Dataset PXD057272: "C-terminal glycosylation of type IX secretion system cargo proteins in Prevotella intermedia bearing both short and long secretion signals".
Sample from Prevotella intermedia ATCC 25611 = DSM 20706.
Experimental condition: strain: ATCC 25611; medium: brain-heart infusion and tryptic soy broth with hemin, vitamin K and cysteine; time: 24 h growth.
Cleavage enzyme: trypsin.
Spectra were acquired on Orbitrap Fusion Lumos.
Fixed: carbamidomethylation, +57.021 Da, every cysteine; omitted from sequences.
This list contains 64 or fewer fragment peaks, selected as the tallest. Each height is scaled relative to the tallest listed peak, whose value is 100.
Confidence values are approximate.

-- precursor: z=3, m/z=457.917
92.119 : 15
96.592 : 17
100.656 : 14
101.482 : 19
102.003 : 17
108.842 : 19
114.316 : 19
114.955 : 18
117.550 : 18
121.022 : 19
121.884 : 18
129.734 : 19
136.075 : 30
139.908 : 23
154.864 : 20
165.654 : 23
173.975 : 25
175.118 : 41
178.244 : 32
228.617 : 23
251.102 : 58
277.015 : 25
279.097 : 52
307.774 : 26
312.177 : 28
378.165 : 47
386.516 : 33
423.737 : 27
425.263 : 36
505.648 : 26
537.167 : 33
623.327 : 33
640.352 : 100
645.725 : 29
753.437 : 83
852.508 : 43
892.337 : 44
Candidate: IQDYVINTLHR
How sure: 99%
Modified residues: none
Chemical formula: C61H98N18O18
Explained intensity: 38%
Bond coverage: 6 of 10
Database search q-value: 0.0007
Neutral mass: 1370.729 Da
Residues the ladder does not order: I1-Y4, N7-T8
Annotated peaks: 136.075 Imm-Y | 175.118 y1 | 312.177 y2 | 378.165 DYV internal | 425.263 y3 | 623.327 y5-NH3 | 640.352 y5 | 753.437 y6 | 852.508 y7